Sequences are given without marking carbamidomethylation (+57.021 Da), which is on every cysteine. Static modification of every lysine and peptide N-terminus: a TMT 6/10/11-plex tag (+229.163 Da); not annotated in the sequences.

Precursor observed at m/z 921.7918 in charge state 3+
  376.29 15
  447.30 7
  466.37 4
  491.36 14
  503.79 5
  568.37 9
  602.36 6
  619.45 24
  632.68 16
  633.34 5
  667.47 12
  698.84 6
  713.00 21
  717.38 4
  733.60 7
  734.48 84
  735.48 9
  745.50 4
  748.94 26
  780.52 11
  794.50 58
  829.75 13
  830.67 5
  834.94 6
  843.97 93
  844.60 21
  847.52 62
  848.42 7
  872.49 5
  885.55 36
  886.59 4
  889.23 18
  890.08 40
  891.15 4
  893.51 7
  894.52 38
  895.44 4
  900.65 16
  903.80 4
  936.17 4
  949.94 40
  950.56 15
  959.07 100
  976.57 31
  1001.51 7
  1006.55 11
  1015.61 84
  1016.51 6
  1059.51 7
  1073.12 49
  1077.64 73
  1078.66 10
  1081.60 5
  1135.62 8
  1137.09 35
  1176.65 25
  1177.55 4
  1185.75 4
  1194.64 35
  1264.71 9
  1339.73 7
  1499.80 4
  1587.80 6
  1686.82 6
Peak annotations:
376.29 y1 +K
491.36 y2 +D
619.45 y3 +Q
734.48 y4 +D
847.52 y5 +I
976.57 y6 +E
1077.64 y7 +T
1176.65 y8 +V
1339.73 y9 +Y
1499.80 y10 +C
936.17 y13^2 +LEE
466.37 b2 +VH
893.51 b7
447.30 b7^2
503.79 b8^2 +L
1135.62 b9 +E
568.37 b9^2
1264.71 b10 +E
632.68 b10^2
713.00 b11^2 +C
1587.80 b12 +Y
794.50 b12^2
1686.82 b13 +V
843.97 b13^2
894.52 b14^2 +T
959.07 b15^2 +E
1015.61 b16^2 +I
1073.12 b17^2 +D
1137.09 b18^2 +Q
1194.64 b19^2 +D
602.36 y3-17
717.38 y4-17
1059.51 y7-18
834.94 b13-18^2
885.55 b14-18^2
949.94 b15-18^2
1185.75 b19-18^2
1006.55 b8 or b16-18^2
735.48 y4 13C
848.42 y5 13C
1078.66 y7 13C
1177.55 y8 13C
Top candidate: VHSPS[Formyl]GALEECYVTEIDQDK
Certainty: weak, 55%
Close rivals: VHS[Formyl]PSGALEECYVTEIDQDK [very weak, 35%]
Species: Homo sapiens; Precursor neutral mass: 2762.354 Da

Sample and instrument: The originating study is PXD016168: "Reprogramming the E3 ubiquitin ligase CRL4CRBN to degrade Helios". Sample source (organism): Homo sapiens. Conditions of this sample: run type: fraction series; strain: Jurkat; material: cells; health: T-cell acute lymphoblastic leukemia cell line; time: 4 hours; tmt channels: vehicle (DMSO) x3, ALV1 1 µM, ALV2 1 µM; fraction: 22. The proteins underwent trypsin digestion. Run on Orbitrap Fusion Lumos, fragmented with CID. Fragment masses are of low resolution, good to about 0.5 m/z.